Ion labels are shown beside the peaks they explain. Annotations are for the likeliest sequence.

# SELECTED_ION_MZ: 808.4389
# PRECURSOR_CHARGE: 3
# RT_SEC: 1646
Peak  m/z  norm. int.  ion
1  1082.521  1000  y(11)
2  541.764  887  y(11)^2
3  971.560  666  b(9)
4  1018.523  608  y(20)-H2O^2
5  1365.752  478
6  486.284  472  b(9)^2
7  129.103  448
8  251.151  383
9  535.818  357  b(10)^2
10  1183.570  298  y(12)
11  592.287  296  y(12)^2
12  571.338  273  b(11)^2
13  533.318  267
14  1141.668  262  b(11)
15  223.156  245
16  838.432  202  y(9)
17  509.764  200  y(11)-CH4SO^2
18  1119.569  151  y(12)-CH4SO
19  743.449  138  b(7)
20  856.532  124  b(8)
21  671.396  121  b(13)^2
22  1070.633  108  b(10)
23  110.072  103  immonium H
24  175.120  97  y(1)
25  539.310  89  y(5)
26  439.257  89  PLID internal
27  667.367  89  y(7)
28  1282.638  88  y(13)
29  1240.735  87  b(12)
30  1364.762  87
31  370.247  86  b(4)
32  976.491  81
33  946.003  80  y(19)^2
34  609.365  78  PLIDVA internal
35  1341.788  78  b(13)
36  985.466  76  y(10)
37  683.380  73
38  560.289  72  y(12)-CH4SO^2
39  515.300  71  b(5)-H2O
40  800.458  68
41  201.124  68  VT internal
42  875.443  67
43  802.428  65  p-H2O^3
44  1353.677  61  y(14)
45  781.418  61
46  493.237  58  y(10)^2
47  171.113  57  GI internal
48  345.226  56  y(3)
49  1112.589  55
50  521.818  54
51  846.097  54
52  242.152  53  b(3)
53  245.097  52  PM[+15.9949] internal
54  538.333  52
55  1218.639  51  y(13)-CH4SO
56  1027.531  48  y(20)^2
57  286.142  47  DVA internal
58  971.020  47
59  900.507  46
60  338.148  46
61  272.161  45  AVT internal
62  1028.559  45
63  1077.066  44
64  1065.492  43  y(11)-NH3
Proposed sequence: AGIKYPLIDVAVTPM[+15.9949]GNGAGHAVR
Assignment confidence: 0.99
Modifications: oxidation on M15
Precursor mass error: +6.5 ppm
Share of listed intensity explained: 75%
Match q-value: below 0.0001
Source protein: Tetrahydromethanopterin S-methyltransferase subunit H (mtrH, Q6LWY7)
Observed mass: 2422.295 Da
Order not fixed by the main ion series: A1-I3, P6-L7, G16-N17, G18-A19, G20-H21, A22-V23

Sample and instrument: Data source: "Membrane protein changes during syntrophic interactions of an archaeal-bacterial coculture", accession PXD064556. Species listed for the study: Nitratidesulfovibrio vulgaris str. Hildenborough and Methanococcus maripaludis S2. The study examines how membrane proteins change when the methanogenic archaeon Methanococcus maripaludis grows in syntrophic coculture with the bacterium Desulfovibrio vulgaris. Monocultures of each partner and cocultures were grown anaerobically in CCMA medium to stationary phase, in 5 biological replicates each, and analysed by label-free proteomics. Sample conditions: material: whole cells; medium: CCMA medium, anaerobic, 37 °C; time: stationary phase. Peptides were generated by digestion with trypsin. Fragmentation by HCD; spectra measured on Orbitrap Exploris 480.